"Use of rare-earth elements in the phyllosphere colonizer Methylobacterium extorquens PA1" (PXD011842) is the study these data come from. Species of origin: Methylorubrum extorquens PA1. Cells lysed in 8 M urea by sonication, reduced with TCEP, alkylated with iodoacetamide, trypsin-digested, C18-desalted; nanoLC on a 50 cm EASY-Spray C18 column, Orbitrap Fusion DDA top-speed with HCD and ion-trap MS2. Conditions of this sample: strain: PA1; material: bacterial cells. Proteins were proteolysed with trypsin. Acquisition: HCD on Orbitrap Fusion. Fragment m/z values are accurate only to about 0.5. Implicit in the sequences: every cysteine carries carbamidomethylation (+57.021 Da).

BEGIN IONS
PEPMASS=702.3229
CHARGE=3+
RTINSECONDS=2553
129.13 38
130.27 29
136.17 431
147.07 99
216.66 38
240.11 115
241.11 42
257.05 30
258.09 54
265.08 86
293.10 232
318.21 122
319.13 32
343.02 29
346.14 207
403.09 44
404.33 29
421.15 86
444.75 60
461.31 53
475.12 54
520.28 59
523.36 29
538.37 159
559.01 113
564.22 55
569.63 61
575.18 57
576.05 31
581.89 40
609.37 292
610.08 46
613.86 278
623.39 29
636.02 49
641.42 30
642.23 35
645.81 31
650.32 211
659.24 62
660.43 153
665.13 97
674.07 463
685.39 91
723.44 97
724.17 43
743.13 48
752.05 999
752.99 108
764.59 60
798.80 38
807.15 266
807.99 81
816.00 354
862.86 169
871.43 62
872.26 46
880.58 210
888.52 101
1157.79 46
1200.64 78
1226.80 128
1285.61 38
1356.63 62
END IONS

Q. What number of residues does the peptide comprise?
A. The peptide is 19 residues long.

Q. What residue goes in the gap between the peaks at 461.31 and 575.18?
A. Peak-to-peak difference 113.87; matches asparagine (N), residue mass 114.04.

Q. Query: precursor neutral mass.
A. M = (m/z − 1.00728) × 3 = 2103.947 Da.

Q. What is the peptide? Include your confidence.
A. [Gln->pyro-Glu]-QAYEQGVETARENANDAQK
How sure: 99%

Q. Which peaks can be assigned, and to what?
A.
752.05  y14²⁺
674.07  y12²⁺
136.17  imm. Y
816.00  y15²⁺
807.15  y15-H2O²⁺
880.58  y16²⁺ or b16²⁺
346.14  y3 or b3
538.37  y15-H2O³⁺
660.43  b6
318.21  a3
559.01  y10²⁺
888.52  b8
147.07  y1
723.44  y13²⁺
575.18  y5
475.12  b4
258.09  y2-NH3
461.31  y4
129.13  y1-H2O
642.23  b6-H2O
523.36  y9²⁺

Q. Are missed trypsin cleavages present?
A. Yes: after R11 (1 in all).

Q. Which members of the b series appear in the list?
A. b4, b6 and b8.